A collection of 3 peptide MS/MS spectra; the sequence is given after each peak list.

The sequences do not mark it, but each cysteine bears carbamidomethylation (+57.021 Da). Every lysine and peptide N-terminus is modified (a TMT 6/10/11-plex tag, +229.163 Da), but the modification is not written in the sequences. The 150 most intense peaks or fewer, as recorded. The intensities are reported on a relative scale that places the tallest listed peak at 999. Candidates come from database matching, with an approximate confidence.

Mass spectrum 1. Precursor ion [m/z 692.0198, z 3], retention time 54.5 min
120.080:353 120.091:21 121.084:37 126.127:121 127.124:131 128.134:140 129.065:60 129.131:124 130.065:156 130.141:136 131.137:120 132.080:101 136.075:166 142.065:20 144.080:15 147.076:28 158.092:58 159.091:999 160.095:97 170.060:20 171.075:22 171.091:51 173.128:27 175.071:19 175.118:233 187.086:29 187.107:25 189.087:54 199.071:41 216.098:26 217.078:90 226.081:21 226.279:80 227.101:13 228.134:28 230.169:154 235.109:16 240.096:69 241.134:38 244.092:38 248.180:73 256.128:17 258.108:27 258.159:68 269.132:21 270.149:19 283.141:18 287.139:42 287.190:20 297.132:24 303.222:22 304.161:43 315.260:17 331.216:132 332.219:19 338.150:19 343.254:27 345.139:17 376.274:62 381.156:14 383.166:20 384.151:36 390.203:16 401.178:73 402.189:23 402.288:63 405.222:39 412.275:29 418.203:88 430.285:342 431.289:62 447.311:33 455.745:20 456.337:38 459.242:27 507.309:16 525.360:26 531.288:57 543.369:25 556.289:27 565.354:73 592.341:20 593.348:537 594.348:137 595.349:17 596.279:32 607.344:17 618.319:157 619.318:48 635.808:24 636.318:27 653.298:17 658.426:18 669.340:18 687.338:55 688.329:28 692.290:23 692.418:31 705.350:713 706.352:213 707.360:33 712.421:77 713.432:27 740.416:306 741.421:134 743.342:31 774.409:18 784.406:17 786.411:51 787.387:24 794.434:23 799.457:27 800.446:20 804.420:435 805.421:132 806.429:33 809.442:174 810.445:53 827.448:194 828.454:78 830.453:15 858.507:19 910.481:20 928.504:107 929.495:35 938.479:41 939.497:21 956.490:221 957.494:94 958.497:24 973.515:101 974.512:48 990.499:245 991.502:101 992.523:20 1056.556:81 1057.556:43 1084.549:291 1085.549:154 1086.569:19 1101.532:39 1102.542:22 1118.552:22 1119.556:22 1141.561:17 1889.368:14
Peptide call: TVYFSEQWVSSLNER, probability 99%
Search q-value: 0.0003
Marked peaks:
120.080: immonium F
121.084: immonium F iso1
126.127: reporter
127.124: reporter
128.134: reporter
129.131: reporter
130.141: reporter
131.137: reporter
136.075: immonium Y
147.076: int(SS-CO)
158.092: y1-NH3
159.091: immonium W
160.095: immonium W iso1
175.071: int(SS)
175.118: y1
187.107: int(VS)
216.098: int(NE-CO)
226.081: int(NE-H2O)
228.134: int(LN)
230.169: whole tag
235.109: int(FS)
240.096: int(EQ-H2O)
244.092: int(NE)
258.108: int(EQ)
303.222: a1
304.161: y2
331.216: b1
332.219: b1 iso1
345.139: int(SEQ)
401.178: y3-NH3
402.288: a2
412.275: b2-H2O
418.203: y3
430.285: b2
431.289: b2 iso1
531.288: y4
565.354: a3
593.348: b3
594.348: b3 iso1
595.349: b3 iso2
618.319: y5
619.318: y5 iso1
687.338: y6-H2O
688.329: y6-NH3
705.350: y6
706.352: y6 iso1
707.360: y6 iso2
712.421: a4
740.416: b4
741.421: b4 iso1
786.411: y7-H2O
787.387: y7-NH3
799.457: a5
804.420: y7
805.421: y7 iso1
806.429: y7 iso2
809.442: b5-H2O
810.445: b5-H2O iso1
827.448: b5
828.454: b5 iso1
938.479: b6-H2O
956.490: b6
957.494: b6 iso1
958.497: b6 iso2
990.499: y8
991.502: y8 iso1
1056.556: a7
1057.556: a7 iso1
1084.549: b7
1085.549: b7 iso1
1101.532: y9-NH3
1102.542: y9-NH3 iso1
1118.552: y9
1119.556: y9 iso1

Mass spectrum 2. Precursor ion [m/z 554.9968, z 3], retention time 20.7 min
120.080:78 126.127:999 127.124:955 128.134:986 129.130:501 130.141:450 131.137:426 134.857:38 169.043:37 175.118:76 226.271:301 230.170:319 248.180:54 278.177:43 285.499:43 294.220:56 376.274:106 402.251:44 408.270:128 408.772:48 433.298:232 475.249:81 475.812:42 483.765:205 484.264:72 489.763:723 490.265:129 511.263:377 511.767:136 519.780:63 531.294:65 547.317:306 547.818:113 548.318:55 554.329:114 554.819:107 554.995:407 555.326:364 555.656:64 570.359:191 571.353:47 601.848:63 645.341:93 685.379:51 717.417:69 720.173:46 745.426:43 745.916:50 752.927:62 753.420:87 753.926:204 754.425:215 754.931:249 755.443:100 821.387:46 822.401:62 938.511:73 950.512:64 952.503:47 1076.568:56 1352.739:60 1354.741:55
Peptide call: KVEYDHGK, probability 99%
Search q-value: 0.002
Marked peaks:
126.127: reporter
127.124: reporter
128.134: reporter
129.130: reporter
130.141: reporter
131.137: reporter
230.170: whole tag
294.220: b1++
376.274: y1
408.270: b3++
408.772: b3++ iso1
433.298: y2
547.317: b5++
547.818: b5++ iso1
548.318: b5++ iso2
554.995: parent+++
555.326: parent+++ iso1
555.656: parent+++ iso2
570.359: y3
685.379: y4
1076.568: y7

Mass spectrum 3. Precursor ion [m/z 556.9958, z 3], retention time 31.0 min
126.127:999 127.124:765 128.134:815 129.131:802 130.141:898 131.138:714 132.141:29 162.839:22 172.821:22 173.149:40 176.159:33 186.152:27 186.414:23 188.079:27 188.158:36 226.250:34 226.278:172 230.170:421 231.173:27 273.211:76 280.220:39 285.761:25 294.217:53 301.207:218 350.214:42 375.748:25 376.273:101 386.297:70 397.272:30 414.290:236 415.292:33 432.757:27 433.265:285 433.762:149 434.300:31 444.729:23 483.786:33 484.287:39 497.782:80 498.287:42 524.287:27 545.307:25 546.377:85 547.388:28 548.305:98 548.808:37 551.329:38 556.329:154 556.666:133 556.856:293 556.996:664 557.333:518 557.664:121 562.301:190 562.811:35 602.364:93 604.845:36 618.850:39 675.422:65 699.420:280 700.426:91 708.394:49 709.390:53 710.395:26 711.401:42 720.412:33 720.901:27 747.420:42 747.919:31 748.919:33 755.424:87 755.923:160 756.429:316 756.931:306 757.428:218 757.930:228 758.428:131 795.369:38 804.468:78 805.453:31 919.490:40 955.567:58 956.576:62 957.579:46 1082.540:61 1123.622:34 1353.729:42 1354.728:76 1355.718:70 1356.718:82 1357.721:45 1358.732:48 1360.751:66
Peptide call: KYDEELGK, probability 99%
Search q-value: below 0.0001
Marked peaks:
126.127: reporter
127.124: reporter
128.134: reporter
129.131: reporter
130.141: reporter
131.138: reporter
132.141: reporter iso1
230.170: whole tag
231.173: whole tag iso1
294.217: b1++
375.748: b2++
376.273: y1
433.265: b3++
497.782: b4++
498.287: b4++ iso1
546.377: y3
551.329: parent-NH3+++
556.996: parent+++
557.333: parent+++ iso1
557.664: parent+++ iso2
562.301: b5++
618.850: b6++
675.422: y4
804.468: y5
919.490: y6
1082.540: y7
1123.622: b5

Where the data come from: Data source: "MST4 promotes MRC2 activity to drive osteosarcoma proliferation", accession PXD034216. Sample source (organism): Homo sapiens. Sample details: strain: SaOS-2; material: osteosarcoma cells; tmt mix: MST4 overexpression and empty vector control, three replicates each. Peptides were generated by digestion with trypsin. Fragmentation by HCD; spectra measured on Orbitrap Fusion.